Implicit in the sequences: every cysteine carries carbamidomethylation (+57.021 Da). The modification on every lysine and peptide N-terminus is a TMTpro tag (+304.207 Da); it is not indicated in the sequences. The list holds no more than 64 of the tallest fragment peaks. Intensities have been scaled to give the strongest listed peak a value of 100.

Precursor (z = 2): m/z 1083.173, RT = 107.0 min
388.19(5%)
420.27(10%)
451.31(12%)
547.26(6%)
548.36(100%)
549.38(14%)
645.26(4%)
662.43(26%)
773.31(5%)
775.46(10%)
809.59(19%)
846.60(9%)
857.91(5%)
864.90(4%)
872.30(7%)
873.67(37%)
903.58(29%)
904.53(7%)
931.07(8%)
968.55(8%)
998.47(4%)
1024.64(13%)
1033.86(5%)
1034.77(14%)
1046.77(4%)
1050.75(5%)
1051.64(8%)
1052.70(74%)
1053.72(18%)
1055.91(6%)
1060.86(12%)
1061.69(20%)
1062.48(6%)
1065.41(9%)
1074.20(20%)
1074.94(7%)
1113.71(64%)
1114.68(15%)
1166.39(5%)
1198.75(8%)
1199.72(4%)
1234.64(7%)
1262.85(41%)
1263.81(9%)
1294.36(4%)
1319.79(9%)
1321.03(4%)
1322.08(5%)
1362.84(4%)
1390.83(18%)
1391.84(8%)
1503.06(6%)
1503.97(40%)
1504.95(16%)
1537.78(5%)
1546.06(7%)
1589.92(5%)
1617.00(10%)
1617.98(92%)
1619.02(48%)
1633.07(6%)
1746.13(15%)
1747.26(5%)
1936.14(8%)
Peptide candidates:
1. DLSKPIGALNPK (almost certain, 99%)
Molecular formula: C80[13C]21H172N18[15N]6O26
Calculated mass: 2164.3401 Da
Explained intensity: 80%
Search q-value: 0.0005
Precursor neutral mass: 2164.331 Da
Stretches of unproven order: P5-I6
Peak labels:
m/z 420.27: b1
m/z 451.31: y1
m/z 548.36: y2
m/z 549.38: y2 M+1
m/z 662.43: y3
m/z 775.46: y4
m/z 809.59: b10^2
m/z 846.60: y5
m/z 873.67: y11^2
m/z 903.58: y6
m/z 904.53: y6 M+1
m/z 1024.64: a4
m/z 1034.77: b4-H2O
m/z 1052.70: b4
m/z 1053.72: b4 M+1
m/z 1074.20: precursor-H2O^2
m/z 1113.71: y8
m/z 1114.68: y8 M+1
m/z 1262.85: b6
m/z 1263.81: b6 M+1
m/z 1319.79: b7
m/z 1362.84: a8
m/z 1390.83: b8
m/z 1391.84: b8 M+1
m/z 1503.97: b9
m/z 1504.95: b9 M+1
m/z 1546.06: y9
m/z 1589.92: a10
m/z 1617.98: b10
m/z 1619.02: b10 M+1
m/z 1633.07: y10
m/z 1746.13: y11
m/z 1747.26: y11 M+1

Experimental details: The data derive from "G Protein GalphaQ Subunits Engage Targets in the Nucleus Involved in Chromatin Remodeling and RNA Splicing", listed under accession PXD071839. The sample analysed here came from Homo sapiens. Digestion was done with trypsin. Setup: Orbitrap Fusion, CID. The fragment scans are low resolution (about ±0.5 m/z).